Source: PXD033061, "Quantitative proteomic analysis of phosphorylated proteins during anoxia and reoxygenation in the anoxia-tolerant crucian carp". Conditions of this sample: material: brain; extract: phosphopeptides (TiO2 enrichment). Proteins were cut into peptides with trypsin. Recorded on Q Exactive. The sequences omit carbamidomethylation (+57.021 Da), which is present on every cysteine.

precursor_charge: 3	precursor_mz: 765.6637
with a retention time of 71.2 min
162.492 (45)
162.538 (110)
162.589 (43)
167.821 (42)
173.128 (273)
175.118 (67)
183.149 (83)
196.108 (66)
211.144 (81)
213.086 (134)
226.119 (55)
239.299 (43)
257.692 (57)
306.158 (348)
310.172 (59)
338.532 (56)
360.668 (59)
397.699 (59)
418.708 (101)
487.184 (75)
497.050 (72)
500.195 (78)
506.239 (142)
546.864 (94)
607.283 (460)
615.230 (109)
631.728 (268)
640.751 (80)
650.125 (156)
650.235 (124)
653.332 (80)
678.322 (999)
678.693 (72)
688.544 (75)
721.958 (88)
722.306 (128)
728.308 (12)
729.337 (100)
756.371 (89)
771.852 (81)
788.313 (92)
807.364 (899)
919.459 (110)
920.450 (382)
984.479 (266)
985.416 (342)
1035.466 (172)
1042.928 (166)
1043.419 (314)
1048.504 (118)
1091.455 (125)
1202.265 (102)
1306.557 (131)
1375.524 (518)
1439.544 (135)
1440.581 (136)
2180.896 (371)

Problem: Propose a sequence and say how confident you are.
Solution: LPDSEADKDCEELDATAEMR [almost certain]

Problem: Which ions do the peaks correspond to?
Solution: y1 = 175.118 | a2 = 183.149 | b2 = 211.144 | y2 = 306.158 | int(PDSEA) = 500.195 | y4 = 506.239 | y5 = 607.283 | y6 = 678.322 | b7 = 728.308 | y17 2+ = 985.416 | y9 = 1035.466 | y18 2+ = 1042.928 | y19 2+ = 1091.455 | y11-H2O = 1306.557

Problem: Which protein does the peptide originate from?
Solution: SAFB-like transcription modulator isoform X1 (sltm, A0A6P6PPU9, Carassius auratus), residues 217 to 236.

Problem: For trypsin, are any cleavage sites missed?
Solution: 1 missed, following K8.

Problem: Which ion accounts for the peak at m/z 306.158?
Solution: Identity of m/z 306.158: y2 - the last 2 residues (MR), charge 1+.